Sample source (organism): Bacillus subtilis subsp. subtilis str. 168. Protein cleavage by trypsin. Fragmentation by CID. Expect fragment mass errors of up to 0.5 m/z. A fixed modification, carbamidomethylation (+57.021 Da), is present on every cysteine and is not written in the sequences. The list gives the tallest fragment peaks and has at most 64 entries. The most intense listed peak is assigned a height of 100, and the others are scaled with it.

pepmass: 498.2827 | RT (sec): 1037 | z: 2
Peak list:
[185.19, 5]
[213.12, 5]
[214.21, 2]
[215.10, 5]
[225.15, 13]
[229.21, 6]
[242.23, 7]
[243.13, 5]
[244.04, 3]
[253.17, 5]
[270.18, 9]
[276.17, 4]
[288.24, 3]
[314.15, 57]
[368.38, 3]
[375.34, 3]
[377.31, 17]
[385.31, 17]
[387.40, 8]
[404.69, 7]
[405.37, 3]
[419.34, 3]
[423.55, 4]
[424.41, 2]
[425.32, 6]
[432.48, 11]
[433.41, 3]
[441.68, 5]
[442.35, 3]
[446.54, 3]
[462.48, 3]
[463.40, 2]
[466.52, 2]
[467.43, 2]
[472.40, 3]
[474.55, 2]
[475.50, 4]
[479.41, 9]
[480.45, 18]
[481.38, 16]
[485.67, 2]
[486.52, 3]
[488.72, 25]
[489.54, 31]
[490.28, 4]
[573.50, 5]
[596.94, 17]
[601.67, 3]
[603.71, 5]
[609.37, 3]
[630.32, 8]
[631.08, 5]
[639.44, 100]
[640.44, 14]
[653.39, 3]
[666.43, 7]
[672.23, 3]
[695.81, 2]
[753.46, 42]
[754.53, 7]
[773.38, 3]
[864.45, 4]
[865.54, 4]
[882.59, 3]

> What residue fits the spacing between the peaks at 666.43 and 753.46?
With a residue mass of 87.03, serine (S) matches the gap of 87.03.

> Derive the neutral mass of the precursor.
The neutral mass is 994.551 Da, from (m/z − 1.00728) × 2.

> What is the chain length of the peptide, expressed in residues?
The peptide has 9 residues.

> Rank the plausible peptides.
IESGIAHIR (0.99)

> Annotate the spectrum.
753.46 = y7; 489.54 = precursor-H2O^2; 377.31 = y7^2; 225.15 = b2-H2O; 270.18 = y2-H2O; 387.40 = b4; 754.53 = y7 13C; 666.43 = y6; 425.32 = y3; 215.10 = a2; 864.45 = y8-H2O; 882.59 = y8; 288.24 = y2; 609.37 = y5

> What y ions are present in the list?
y2, y3, y5, y6, y7 and y8.

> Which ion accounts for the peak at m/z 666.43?
The peak at m/z 666.43 comes from y6, that is, the last 6 residues (GIAHIR), charge 1+.